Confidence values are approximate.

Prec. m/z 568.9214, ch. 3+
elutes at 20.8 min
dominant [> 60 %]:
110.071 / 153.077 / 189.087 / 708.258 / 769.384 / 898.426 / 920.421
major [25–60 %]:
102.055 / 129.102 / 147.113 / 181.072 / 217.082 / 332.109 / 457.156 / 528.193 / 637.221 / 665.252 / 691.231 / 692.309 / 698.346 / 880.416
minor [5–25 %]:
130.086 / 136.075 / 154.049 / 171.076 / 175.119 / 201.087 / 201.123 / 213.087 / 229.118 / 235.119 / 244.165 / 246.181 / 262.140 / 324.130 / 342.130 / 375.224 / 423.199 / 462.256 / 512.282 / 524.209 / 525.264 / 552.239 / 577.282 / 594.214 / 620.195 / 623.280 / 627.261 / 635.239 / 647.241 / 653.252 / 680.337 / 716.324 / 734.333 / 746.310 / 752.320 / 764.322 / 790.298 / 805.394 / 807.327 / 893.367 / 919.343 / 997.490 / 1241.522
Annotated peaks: 147.113 y1, 246.181 y2, 375.224 y3, 512.282 y4, 698.346 y6, 769.384 y7, 898.426 y8, 997.490 y9, 181.072 b1, 637.221 b5, 708.258 b6, 807.327 b7, 129.102 y1-H2O, 130.086 y1-NH3, 680.337 y6-H2O, 880.416 y8-H2O, 153.077 a1, 201.087 internal EA, 201.123 internal VE-CO, 213.087 internal PD, 229.118 internal VE, 324.130 internal EGH, 342.130 internal PDE, 423.199 internal GHEV, 457.156 internal PDED, 528.193 internal PDEDA, 627.261 internal PDEDAV, 102.055 imm. E, 110.071 imm. H
Proposed sequence: (carb)-HPDEDAVEAEGHEVK
Confidence: confident, 99%
Modifications: carbamylation on the N-terminus
Precursor mass error: +2.1 ppm
Matched intensity: 58%
Bond coverage: 10 of 14
From protein: Serine/threonine-protein phosphatase 4 regulatory subunit 2 (PPP4R2, Q9NY27)
Residues: 232-246

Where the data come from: The origin of the sample is Homo sapiens. Sample conditions: clinical group: histologically normal; time: adult; material: CD4+ T cells; extract: basic reversed-phase peptide fractionation; method: basic reversed-phase fractionation, LTQ Orbitrap Velos; fraction: 13. Peptides were produced with trypsin as the protease. Ions fragmented via HCD.